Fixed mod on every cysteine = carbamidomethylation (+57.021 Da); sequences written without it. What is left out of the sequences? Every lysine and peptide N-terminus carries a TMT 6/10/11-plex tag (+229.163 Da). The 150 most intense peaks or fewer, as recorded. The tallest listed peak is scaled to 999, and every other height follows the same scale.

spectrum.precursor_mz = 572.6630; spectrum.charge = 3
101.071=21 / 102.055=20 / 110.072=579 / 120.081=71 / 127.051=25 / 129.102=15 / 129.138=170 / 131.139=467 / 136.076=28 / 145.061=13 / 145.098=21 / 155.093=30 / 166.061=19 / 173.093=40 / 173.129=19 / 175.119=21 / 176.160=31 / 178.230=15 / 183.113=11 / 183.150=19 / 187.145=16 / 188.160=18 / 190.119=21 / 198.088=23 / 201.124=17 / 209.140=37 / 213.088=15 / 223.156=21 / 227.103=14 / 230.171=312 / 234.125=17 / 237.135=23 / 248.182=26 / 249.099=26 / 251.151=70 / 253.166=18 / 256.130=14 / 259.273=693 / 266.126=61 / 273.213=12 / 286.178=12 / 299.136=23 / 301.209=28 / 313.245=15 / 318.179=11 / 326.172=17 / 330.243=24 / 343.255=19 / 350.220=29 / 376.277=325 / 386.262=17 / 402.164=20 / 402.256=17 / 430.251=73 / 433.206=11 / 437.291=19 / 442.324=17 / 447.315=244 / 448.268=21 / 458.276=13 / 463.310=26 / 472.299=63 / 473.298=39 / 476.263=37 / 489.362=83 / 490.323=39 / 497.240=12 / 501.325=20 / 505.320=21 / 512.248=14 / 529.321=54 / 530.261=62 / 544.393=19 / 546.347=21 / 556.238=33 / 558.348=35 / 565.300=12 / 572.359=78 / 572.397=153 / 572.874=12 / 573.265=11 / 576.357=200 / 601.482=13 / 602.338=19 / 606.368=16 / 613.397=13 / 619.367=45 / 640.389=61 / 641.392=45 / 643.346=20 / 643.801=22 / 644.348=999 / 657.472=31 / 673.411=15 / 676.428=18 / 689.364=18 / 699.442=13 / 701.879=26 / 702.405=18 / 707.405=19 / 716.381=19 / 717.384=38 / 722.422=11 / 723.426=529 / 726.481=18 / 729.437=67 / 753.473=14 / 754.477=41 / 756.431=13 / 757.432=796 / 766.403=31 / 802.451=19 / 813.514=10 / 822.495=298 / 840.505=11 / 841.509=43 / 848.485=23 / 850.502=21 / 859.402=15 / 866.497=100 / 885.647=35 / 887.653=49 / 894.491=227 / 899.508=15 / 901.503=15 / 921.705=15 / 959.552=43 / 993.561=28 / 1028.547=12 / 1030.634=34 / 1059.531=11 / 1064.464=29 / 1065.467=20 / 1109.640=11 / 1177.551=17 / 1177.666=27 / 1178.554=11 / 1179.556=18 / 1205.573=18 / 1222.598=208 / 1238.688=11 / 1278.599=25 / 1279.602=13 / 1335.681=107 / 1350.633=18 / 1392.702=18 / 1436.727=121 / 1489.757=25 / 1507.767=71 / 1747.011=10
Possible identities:
* AEVDLHVFEAK [near certain, 99%]
PTMs: only the fixed ones
Calculated monoisotopic mass: 1714.9660 Da
Error: +0.7 ppm
Explained intensity: 60%
Backbone bonds with an ion: 10 of 10
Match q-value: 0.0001
Organism: Bacillus subtilis
Precursor neutral mass: 1714.967 Da
Residues the ladder does not order: none
Peak identities: 376.277 [y1 +K]; 447.315 [y2 +A]; 576.357 [y3 +E]; 723.426 [y4 +F]; 822.495 [y5 +V]; 959.552 [y6 +H]; 301.209 [b1 +A]; 430.251 [b2 +E]; 529.321 [b3 +V]; 644.348 [b4 +D]; 757.432 [b5 +L]; 894.491 [b6 +H]; 993.561 [b7 +V]; 558.348 [y3-H2O]; 273.213 [a1]; 402.256 [a2]; 501.325 [a3]; 729.437 [a5]; 866.497 [a6]; 209.140 [internal-HV-CO]; 223.156 [internal-LH-CO]; 237.135 [internal-HV]; 251.151 [internal-LH]; 350.220 [internal-LHV]; 102.055 [immonium E]; 110.072 [immonium H]; 120.081 [immonium F]; 230.171 [intact tag]; 129.138 [tag reporter]; 131.139 [tag reporter]

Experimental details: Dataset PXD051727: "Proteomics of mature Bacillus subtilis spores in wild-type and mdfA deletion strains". Species sampled: Bacillus subtilis PY79. Experimental condition: strain: PY79; material: mature spores; extract: high pH reversed-phase peptide fraction; fraction: 3. The protease used was trypsin. The data come from Orbitrap Fusion.